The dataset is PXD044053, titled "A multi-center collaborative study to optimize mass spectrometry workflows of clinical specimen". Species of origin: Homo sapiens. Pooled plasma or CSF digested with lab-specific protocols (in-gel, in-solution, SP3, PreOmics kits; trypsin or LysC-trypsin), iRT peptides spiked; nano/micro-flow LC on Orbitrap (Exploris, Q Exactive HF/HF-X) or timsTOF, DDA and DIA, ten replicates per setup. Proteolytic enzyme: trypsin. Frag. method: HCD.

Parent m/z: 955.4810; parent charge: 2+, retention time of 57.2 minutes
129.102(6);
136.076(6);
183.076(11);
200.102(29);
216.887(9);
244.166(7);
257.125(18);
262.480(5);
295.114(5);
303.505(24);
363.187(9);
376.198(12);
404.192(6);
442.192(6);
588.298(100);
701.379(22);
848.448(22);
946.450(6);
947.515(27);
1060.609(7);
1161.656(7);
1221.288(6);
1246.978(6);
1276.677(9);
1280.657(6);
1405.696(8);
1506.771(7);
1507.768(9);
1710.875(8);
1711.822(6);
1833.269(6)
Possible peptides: {"AQGFTEDTIVFLPQTDK": "99%"}
Mods: none
Monoisotopic mass: 1908.9469 Da
Precursor mass error: +0.3 ppm
Share of listed intensity explained: 78%
Protein: Prostaglandin-H2 D-isomerase (PTGDS, P41222)
Taxon: Homo sapiens
Precursor neutral mass: 1908.947 Da
Order taken from the database: A1-Q2, P13-Q14, T15-K17
Assignments:
129.102,y1-H2O
183.076,b2-NH3
200.102,b2
257.125,b3
363.187,y3
376.198,a4
404.192,b4
442.192,int(PQTD)
588.298,y5
701.379,y6
848.448,y7
947.515,y8
1060.609,y9
1161.656,y10
1276.677,y11
1405.696,y12
1506.771,y13
1507.768,y13 iso1
1710.875,y15